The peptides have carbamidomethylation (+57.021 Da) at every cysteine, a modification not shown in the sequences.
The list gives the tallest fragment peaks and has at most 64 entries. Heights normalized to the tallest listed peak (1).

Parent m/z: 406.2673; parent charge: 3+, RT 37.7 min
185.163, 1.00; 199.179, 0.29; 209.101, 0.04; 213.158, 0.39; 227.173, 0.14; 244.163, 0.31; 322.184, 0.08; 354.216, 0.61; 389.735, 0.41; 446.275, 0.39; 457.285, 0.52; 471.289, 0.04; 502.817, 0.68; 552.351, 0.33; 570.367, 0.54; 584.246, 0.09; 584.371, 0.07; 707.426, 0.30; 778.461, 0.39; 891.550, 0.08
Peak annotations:
244.163 y2 +PK
457.285 y4 +GR
570.367 y5 +L
707.426 y6 +H
354.216 y6^2
778.461 y7 +A
389.735 y7^2
891.550 y8 +L
446.275 y8^2
502.817 y9^2 +I
552.351 y10^2 +V
213.158 b2 +IV
185.163 a2
199.179 internal IL-28
209.101 internal AH
227.173 internal IL
322.184 internal LAH
Putative peptide: IVILAHLGRPK - 0.99
Modifications: none | Molecular formula: C57H101N17O12 | Backbone bonds with an ion: 8 of 10 | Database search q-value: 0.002 | Precursor neutral mass: 1215.780 Da | Order taken from the database: G8-R9, P10-K11

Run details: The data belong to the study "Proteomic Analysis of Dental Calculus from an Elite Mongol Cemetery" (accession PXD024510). Sample details: organism: Homo sapiens; material: dental calculus (archaeological); extract: SP3 protein extraction, trypsin digest. The protein sample was treated with trypsin for digestion. Tandem mass spectra were obtained on Q Exactive.